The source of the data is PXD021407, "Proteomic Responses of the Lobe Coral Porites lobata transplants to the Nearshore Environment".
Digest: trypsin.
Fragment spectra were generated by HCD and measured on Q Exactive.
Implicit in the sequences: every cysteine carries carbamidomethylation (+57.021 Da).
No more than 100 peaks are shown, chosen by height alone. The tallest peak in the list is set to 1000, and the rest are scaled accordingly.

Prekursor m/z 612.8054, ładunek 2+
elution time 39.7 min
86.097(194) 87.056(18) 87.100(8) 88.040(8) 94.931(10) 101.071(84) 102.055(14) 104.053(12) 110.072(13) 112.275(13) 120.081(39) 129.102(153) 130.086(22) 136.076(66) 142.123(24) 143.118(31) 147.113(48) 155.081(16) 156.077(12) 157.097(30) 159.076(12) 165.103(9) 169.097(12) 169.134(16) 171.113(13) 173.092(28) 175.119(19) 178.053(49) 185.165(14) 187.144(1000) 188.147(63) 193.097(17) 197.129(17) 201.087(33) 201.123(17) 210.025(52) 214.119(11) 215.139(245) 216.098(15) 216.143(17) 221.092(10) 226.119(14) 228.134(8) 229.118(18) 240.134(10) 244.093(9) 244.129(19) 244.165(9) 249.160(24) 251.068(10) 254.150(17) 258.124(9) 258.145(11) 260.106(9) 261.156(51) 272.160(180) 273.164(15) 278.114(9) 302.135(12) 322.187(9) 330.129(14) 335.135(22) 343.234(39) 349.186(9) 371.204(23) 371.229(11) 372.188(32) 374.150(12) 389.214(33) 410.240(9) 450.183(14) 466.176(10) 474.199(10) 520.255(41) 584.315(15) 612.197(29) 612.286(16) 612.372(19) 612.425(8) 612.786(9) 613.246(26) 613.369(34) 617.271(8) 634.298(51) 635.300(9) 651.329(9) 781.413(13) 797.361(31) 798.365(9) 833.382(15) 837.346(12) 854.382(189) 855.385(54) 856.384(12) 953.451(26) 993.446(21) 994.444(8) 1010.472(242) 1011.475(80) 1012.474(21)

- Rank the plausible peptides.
  TIGVGYNMQNK (99%)

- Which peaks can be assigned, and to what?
  147.113	y1
261.156	y2
389.214	y3
520.255	y4
634.298	y5
797.361	y6
854.382	y7
953.451	y8
1010.472	y9
215.139	b2
272.160	b3
371.229	b4
129.102	y1-18
130.086	y1-17
244.129	y2-17
371.204	y3-18
372.188	y3-17
617.271	y5-17
993.446	y9-17
197.129	b2-18
254.150	b3-18
410.240	b5-18
187.144	a2
244.165	a3
343.234	a4
143.118	IG-28 internal
157.097	GV internal
171.113	IG internal
193.097	GY-28 internal
214.119	GVG internal
221.092	GY internal
260.106	MQ internal
278.114	YN internal
335.135	GYN internal
374.150	NMQ internal
466.176	GYNM internal
86.097	immonium L/I
87.056	immonium N
101.071	immonium Q
104.053	immonium M
136.076	immonium Y
87.100	immonium L/I iso1
188.147	a2 iso1
216.143	b2 iso1
273.164	b3 iso1
635.300	y5 iso1
798.365	y6 iso1
855.385	y7 iso1
856.384	y7 iso2
994.444	y9-17 iso1
1011.475	y9 iso1
1012.474	y9 iso2

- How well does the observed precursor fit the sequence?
  From the calculated m/z, 612.8057, an error of -0.5 ppm follows.

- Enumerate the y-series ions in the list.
  y1, y2, y3, y4, y5, y6, y7, y8 and y9.